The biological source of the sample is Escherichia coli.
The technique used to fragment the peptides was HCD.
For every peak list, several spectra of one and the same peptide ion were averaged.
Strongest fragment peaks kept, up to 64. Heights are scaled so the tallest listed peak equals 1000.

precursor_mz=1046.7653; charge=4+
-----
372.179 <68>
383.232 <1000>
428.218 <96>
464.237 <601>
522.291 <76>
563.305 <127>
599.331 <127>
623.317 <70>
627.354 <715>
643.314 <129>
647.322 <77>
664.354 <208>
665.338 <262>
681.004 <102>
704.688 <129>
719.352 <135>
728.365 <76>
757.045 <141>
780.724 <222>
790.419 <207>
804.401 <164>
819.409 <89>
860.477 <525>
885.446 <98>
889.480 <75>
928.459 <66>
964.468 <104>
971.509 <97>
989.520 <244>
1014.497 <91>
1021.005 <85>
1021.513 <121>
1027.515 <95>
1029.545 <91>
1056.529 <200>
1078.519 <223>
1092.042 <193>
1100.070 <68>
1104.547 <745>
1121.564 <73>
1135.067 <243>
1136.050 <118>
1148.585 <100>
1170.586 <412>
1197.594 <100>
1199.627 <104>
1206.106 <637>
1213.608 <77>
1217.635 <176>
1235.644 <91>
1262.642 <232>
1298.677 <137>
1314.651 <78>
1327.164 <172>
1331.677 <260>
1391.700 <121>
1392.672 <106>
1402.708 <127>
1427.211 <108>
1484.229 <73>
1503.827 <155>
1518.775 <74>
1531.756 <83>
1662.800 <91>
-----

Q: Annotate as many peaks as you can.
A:
372.179: int LEE
428.218: int EANL
464.237: y3
522.291: b5-H2O
563.305: y4
647.322: y5-NH3
664.354: y5
719.352: b19 3+
757.045: b20 3+
780.724: b21 3+
804.401: b22 3+
860.477: y7
885.446: b16 2+
971.509: y8-H2O
989.520: y8
1014.497: b18 2+
1027.515: b28 3+
1078.519: b19 2+
1104.547: y9
1135.067: b20 2+
1170.586: b21 2+
1197.594: b22-NH3 2+
1199.627: y10-H2O
1206.106: b22 2+
1217.635: y10
1262.642: b23 2+
1314.651: y11-NH3
1327.164: b24 2+
1331.677: y11
1402.708: y12
1427.211: b26 2+
1484.229: b27 2+
1518.775: b14
1531.756: y13
1662.800: b30 2+

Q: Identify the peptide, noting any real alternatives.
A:
  DLPTISAQHFHTAVHNEEQLAALEEANLDEPVTVWMK | very high